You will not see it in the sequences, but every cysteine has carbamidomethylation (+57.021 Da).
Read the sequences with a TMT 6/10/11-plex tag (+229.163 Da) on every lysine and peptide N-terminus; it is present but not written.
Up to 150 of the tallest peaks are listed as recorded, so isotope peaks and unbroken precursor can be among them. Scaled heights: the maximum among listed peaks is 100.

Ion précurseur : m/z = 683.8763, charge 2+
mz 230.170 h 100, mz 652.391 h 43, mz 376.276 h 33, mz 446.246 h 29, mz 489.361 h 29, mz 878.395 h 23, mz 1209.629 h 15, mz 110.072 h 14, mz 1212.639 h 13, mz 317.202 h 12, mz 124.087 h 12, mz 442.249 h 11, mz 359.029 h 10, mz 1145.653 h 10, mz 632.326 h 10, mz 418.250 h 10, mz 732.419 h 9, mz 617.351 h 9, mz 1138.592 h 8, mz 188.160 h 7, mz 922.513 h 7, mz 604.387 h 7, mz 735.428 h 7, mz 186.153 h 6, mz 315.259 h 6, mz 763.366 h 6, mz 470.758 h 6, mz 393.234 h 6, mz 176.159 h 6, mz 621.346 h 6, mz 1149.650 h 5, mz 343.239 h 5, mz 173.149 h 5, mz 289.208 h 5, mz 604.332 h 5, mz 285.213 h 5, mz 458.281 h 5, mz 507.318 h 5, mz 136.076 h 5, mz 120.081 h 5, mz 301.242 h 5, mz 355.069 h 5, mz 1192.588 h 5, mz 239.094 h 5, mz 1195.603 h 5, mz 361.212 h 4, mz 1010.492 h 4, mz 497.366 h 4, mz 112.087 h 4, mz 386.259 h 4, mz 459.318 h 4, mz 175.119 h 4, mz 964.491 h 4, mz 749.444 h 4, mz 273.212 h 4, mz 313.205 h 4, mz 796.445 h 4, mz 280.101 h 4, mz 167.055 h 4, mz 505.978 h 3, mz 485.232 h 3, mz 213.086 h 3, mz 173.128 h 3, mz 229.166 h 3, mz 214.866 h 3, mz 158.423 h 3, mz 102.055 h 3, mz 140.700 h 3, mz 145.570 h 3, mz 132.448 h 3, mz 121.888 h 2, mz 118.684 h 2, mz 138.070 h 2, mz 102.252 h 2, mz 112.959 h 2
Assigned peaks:
376.276  y1
489.361  y2
604.387  y3
735.428  y4
317.202  b1
446.246  b2
632.326  b3
763.366  b4
878.395  b5
289.208  a1
418.250  a2
604.332  a3
102.055  imm. E
230.170  whole tag
Top candidate: SEWMDLK 99%
Precursor error: +0.9 ppm
Intensity explained: 43%
Cleavages seen: 6 of 6
Protein match: La-related protein 7 (LARP7, Q4G0J3)
Location: 382-388
Order taken from the database: none

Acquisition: Species: Homo sapiens. Conditions of this sample: material: secretome (cell culture supernatant). Proteolytic enzyme: trypsin. Instrument of acquisition: Q Exactive.